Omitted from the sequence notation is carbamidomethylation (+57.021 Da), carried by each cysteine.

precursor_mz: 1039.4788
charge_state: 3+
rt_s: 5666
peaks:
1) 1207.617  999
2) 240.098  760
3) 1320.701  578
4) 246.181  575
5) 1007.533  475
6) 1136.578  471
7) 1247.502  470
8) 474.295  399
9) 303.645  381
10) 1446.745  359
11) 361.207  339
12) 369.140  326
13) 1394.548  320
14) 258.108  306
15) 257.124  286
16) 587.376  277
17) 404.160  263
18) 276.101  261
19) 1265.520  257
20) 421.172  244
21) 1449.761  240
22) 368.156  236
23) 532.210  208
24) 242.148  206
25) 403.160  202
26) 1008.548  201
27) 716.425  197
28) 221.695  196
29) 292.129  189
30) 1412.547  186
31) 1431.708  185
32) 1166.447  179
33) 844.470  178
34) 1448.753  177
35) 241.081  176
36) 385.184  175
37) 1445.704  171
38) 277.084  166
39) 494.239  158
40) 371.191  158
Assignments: y10 = 1207.617; b2-H2O = 240.098; y11 = 1320.701; y2 = 246.181; y8 = 1007.533; y9 = 1136.578; b10-H2O = 1247.502; y4 = 474.295; y3 = 361.207; b3-H2O = 369.140; b11-H2O = 1394.548; b2 = 258.108; internal QQ = 257.124; y5 = 587.376; internal M(ox)QQ = 404.160; internal M(ox)Q = 276.101; b10 = 1265.520; internal EYQ = 421.172; y12 isotope = 1449.761; internal QL = 242.148; internal EYQ-H2O = 403.160; y6 = 716.425; internal YQ = 292.129; b11 = 1412.547; b9 = 1166.447; y7 = 844.470; y12 = 1448.753; b2-NH3 = 241.081; internal QQQ = 385.184; internal EM(ox) = 277.084; internal QEL = 371.191
Peptide call: EQEMTEM(ox)RDVM(ox)QQQLAEYQELLDVK
P(correct): 0.50
Close rivals: EQEM(ox)TEMRDVM(ox)QQQLAEYQELLDVK (0.50)
Same sequence; the site is what is uncertain.
Protein: Lamin-B2 (LMNB2, Q03252); Position in protein: 357-381

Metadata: Species listed for the study: Caenorhabditis elegans and Homo sapiens. The peptides come from proteins digested with trypsin. Instrument: Q Exactive HF (fragmentation by HCD).